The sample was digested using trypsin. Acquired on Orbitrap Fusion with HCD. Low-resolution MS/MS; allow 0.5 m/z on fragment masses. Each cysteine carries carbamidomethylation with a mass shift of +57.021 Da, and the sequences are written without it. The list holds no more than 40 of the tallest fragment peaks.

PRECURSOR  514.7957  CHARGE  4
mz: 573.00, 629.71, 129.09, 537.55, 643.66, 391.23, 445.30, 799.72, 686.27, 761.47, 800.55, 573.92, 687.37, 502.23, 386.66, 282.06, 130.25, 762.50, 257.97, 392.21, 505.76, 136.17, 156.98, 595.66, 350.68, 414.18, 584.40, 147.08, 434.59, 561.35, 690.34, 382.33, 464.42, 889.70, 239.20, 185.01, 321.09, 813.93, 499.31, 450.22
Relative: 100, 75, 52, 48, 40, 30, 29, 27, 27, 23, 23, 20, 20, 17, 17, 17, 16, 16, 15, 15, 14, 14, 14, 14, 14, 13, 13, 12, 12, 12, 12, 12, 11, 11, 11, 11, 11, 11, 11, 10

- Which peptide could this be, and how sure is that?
  GAGSHYLLLAALKAEGLPFK
Estimated confidence: 99%
Other contenders: none

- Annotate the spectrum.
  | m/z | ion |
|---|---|
| 573.00 | y11(2+) |
| 629.71 | y12(2+) |
| 129.09 | b2 |
| 537.55 | y10(2+) |
| 643.66 | y18(3+) |
| 391.23 | y3 |
| 445.30 | y8(2+) |
| 686.27 | b7 or y13(2+) |
| 761.47 | y7 |
| 136.17 | imm(Y) |
| 595.66 | y16(3+) |
| 584.40 | b12(2+) |
| 147.08 | y1 |
| 561.35 | y5 |
| 690.34 | y6 |
| 889.70 | y8 |

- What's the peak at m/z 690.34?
  The ion y6 gives the peak at m/z 690.34; it corresponds to the last 6 residues (EGLPFK), charge 1+.

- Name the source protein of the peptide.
  Putative aliphatic sulfonates-binding protein (KEC54_18750, A0AAX3WAH1), residues 143 to 162; the same sequence is also encoded elsewhere (other genes: 2).

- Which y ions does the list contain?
  y1, y3, y5, y6, y7, y8, y10, y11, y12, y16 and y18.

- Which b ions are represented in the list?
  b2 and b12.